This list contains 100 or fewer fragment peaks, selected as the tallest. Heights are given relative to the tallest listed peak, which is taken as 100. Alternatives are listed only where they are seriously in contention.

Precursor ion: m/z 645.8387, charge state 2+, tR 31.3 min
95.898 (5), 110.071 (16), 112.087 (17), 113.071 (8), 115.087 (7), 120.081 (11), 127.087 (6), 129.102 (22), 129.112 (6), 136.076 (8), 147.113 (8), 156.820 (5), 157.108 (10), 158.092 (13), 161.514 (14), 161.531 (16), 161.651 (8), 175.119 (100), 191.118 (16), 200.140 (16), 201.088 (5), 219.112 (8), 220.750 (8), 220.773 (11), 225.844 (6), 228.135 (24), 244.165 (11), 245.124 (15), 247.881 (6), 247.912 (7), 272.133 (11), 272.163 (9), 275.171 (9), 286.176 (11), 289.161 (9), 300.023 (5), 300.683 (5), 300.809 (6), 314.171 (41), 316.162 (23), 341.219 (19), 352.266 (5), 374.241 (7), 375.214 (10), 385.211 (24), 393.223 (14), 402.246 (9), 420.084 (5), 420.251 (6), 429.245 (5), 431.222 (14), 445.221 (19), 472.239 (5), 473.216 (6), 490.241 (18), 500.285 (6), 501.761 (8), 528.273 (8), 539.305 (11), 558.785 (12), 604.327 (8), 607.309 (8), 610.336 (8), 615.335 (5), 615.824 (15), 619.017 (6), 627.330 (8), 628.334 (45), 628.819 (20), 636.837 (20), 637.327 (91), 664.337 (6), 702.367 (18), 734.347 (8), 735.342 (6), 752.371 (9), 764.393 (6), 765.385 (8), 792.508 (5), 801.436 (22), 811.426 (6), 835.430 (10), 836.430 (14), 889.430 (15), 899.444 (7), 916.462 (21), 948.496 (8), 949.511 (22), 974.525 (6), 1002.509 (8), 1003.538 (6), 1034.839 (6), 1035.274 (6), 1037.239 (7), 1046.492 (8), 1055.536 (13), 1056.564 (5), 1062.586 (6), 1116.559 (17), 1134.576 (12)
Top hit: AFRDVYHLNR
Probability: 0.99
Mods: none
Monoisotopic mass: 1289.6629 Da
Precursor mass error: -0.0 ppm
Share of listed intensity explained: 48%
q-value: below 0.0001
Fragment ions:
  110.071 imm H
  112.087 imm R-17
  120.081 imm F
  129.112 imm R
  136.076 imm Y
  157.108 y1-18
  158.092 y1-17
  175.119 y1
  191.118 a2
  200.140 LN-28 internal
  219.112 b2
  228.135 LN internal
  272.133 y2-17
  289.161 y2
  375.214 b3
  402.246 y3
  445.221 b7^2
  473.216 b4-17
  490.241 b4
  501.761 b8^2
  528.273 y8-17^2
  539.305 y4
  558.785 b9^2
  636.837 precursor-18^2
  637.327 precursor-17^2
  702.367 y5
  735.342 b6-17
  752.371 b6
  801.436 y6
  889.430 b7
  899.444 y7-17
  916.462 y7
  974.525 a8
  1002.509 b8
  1055.536 y8-17
  1116.559 b9

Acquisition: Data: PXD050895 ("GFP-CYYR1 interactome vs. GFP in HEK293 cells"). This one is from Homo sapiens. Enzymatic digestion was performed using trypsin. Fragmentation by HCD; spectra measured on Q Exactive HF-X.